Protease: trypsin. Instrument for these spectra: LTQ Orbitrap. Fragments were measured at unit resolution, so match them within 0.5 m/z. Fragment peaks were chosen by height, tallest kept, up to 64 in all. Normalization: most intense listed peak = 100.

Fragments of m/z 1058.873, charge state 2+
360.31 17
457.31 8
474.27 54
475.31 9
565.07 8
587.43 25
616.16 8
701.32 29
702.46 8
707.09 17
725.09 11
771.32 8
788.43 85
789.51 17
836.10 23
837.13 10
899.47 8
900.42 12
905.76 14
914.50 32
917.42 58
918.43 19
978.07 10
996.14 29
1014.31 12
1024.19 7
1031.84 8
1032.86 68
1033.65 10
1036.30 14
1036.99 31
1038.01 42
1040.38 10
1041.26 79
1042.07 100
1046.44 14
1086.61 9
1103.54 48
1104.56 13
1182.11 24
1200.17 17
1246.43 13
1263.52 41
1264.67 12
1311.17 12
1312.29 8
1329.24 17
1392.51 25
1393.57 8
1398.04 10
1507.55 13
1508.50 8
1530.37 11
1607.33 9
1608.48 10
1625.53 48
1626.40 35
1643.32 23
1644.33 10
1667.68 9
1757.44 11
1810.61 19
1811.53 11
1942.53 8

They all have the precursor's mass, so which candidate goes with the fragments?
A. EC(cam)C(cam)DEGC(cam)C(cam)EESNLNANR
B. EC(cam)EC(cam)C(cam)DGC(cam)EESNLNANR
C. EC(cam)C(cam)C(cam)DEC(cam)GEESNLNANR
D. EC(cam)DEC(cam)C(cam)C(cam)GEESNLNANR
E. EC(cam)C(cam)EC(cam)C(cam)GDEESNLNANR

C, sequence EC(cam)C(cam)C(cam)DEC(cam)GEESNLNANR. b and y ions with a match: 16 for A, 15 for B, 21 for C, 17 for D and 16 for E.

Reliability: 99%
Labelled peaks: y3 at 360.31, y4 at 474.27, y5 at 587.43, y6 at 701.32, y7 at 788.43, y8 at 917.42, y9 at 1046.44, y10 at 1103.54, y11 at 1263.52, y12 at 1392.51, y13 at 1507.55, y14 at 1667.68, y15²⁺ at 914.50, b5 at 725.09, b7 at 1014.31, b9 at 1200.17, b10 at 1329.24, b12 at 1530.37, b14 at 1757.44, b16 at 1942.53, y4-NH3 at 457.31, y7-NH3 at 771.32, y8-H2O at 899.47, y8-NH3 at 900.42, y11-NH3 at 1246.43, b5-H2O at 707.09, b6-H2O at 836.10, b7-H2O at 996.14, b13-H2O at 1625.53, y15-NH3 or b15-H2O at 1810.61, y4 M+1 at 475.31, y6 M+1 at 702.46, y7 M+1 at 789.51, b6-H2O M+1 at 837.13, y8 M+1 at 918.43, y10 M+1 at 1104.56, y11 M+1 at 1264.67, y12 M+1 at 1393.57, y13 M+1 at 1508.50, b13-H2O M+1 at 1626.40